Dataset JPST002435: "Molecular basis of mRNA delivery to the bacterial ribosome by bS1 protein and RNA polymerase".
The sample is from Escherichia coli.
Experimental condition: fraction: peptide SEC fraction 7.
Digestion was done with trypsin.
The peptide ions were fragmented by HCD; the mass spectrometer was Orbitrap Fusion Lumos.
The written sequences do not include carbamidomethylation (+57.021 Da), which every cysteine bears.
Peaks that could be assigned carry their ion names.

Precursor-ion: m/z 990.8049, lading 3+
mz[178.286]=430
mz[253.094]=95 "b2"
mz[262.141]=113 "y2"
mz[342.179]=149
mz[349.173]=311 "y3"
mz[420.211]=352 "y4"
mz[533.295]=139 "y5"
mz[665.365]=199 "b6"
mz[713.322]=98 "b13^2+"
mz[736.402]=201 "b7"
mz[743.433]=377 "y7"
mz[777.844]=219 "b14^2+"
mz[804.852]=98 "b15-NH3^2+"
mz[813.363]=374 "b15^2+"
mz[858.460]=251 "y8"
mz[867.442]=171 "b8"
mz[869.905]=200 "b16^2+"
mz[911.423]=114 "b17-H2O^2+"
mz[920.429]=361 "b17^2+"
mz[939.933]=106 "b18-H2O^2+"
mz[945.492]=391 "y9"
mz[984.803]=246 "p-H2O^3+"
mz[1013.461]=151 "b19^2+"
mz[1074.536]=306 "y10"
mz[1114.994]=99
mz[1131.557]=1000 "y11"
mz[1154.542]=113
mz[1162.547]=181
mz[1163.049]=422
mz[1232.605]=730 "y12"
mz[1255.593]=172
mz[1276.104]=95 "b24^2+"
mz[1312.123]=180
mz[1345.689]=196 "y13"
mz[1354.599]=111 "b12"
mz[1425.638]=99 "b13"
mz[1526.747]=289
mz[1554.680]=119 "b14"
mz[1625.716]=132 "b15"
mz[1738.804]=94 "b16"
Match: DHVSILAMNEDEAEALTGESDPLLASDK (firm)
Calculated monoisotopic mass: 2969.3812 Da
Cleavages seen: 18 of 27
Organism: Escherichia coli
Residues whose order the peaks leave open: D1-H2, V3-L6, N9-E12, P22-L23, D27-K28